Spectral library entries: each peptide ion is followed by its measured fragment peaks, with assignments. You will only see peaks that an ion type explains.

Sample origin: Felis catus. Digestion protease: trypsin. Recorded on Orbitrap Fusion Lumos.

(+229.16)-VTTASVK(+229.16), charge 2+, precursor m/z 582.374
mz[230.170]=100 = whole tag
mz[301.244]=35 = a1
mz[329.239]=42 = b1
mz[376.276]=61 = y1
mz[430.286]=14 = b2
mz[475.342]=13 = y2
mz[531.334]=16 = b3
mz[562.376]=18 = y3
mz[633.410]=16 = y4
mz[671.393]=8 = b5-H2O
mz[689.405]=24 = b5
mz[734.465]=28 = y5
mz[788.475]=9 = b6
mz[835.510]=71 = y6
Conf.: 99%

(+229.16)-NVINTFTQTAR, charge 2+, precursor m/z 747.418
mz[175.119]=68 = y1
mz[230.170]=90 = whole tag
mz[246.155]=35 = y2
mz[344.214]=100 = b1
mz[415.285]=21 = a2
mz[443.282]=55 = b2
mz[556.366]=56 = b3
mz[738.905]=76 = precursor-NH3++
mz[771.454]=29 = b5
mz[938.468]=37 = y8
mz[1051.554]=72 = y9
mz[1147.637]=29 = b8
mz[1150.626]=36 = y10
Conf.: 99%

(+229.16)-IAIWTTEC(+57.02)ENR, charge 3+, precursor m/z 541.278
mz[159.091]=46 = immonium W
mz[175.119]=24 = y1
mz[230.170]=100 = whole tag
mz[289.162]=25 = y2
mz[343.253]=26 = b1
mz[414.291]=78 = b2
mz[527.376]=90 = b3
mz[578.235]=53 = y4
mz[707.275]=33 = y5
mz[713.457]=23 = b4
mz[808.325]=43 = y6
mz[909.373]=28 = y7
Conf.: 99%